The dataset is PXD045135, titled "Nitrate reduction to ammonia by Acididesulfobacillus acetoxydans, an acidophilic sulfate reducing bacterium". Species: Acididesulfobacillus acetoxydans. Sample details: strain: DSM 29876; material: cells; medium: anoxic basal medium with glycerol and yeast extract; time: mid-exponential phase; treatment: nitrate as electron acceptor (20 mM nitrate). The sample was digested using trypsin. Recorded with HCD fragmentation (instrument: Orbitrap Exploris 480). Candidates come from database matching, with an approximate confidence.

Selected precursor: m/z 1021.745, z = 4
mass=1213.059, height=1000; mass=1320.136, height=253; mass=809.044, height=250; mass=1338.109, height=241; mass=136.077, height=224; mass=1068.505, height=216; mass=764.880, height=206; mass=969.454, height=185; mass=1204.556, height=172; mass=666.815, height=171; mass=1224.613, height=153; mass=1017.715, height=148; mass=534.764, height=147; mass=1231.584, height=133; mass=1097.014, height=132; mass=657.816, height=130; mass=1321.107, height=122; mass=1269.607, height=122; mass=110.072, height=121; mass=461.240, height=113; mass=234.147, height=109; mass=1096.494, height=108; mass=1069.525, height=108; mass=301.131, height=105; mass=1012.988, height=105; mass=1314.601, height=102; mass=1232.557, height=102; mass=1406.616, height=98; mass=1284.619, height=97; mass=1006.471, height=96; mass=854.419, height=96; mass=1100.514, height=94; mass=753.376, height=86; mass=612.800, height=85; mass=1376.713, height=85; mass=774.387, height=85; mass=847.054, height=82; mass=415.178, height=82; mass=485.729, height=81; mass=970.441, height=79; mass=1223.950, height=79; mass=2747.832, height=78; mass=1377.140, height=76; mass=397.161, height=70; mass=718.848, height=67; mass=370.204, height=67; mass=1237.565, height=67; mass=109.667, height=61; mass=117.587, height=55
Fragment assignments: 234.147 (y(2)); 1224.613 (y(10)); 612.800 (y(10)++); 718.848 (y(12)++); 1213.059 (y(21)++); 809.044 (y(21)+++); 1269.607 (y(22)++); 1320.136 (y(23)++); 1223.950 (y(32)+++); 301.131 (b(2)); 415.178 (b(3)); 753.376 (b(6)); 854.419 (b(7)); 969.454 (b(8)); 1068.505 (b(9)); 534.764 (b(9)++); 1231.584 (b(10)); 666.815 (b(11)++); 1204.556 (y(21)-NH3++); 397.161 (b(3)-H2O); 1314.601 (b(11)-H2O); 657.816 (b(11)-H2O++); 764.880 (b(13)-H2O++); 110.072 (imm. H); 136.077 (imm. Y)
Potential peptides:
1. HYNPQLTDVYTLTLPESTDKTTEPDDRFNETLDSK	very likely
Mods: none
Intensity explained: 65%
Organism: Acididesulfobacillus acetoxydans
Neutral mass: 4082.951 Da
Order not shown by the fragments: H1-Y2, P4-L6, P15-E23, P24-D25, D26-D33, S34-K35